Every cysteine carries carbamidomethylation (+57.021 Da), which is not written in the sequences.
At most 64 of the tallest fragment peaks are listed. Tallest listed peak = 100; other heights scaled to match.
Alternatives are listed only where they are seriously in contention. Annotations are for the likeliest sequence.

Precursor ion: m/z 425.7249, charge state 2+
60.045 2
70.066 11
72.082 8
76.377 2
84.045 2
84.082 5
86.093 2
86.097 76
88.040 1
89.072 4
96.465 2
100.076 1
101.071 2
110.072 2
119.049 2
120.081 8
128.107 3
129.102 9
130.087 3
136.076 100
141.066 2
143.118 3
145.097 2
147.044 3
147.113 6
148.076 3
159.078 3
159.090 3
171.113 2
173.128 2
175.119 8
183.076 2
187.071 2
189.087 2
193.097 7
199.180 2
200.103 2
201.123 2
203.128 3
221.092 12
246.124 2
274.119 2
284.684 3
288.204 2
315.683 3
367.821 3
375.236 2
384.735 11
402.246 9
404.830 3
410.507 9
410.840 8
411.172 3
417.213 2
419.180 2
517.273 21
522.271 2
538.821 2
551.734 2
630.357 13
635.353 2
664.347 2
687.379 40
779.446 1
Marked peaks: y1+ = 175.12; y2+ = 288.20; y3+ = 402.25; y4+ = 517.27; y5+ = 630.36; y5++ = 315.68; y6+ = 687.38; b2+ = 221.09; a2+ = 193.10; precursor-NH3++ = 417.21; internal GI-CO = 143.12; internal GI = 171.11; imm L/I = 86.10; imm D = 88.04; imm Y = 136.08
Assignment: YGIDNIR
ID confidence: 0.99
Elemental formula: C37H59N11O12 | Theoretical neutral mass: 849.4345 Da | Intensity explained: 65% | Bond coverage: 6 of 6 | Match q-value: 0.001 | Organism: Pristionchus pacificus | Stretches of unproven order: none

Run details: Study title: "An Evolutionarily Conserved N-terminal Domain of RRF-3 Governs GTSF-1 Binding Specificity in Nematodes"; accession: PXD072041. The study's record names Caenorhabditis briggsae and Pristionchus pacificus. Proteins were proteolysed with trypsin. Spectra from Q Exactive Plus, fragmentation method HCD.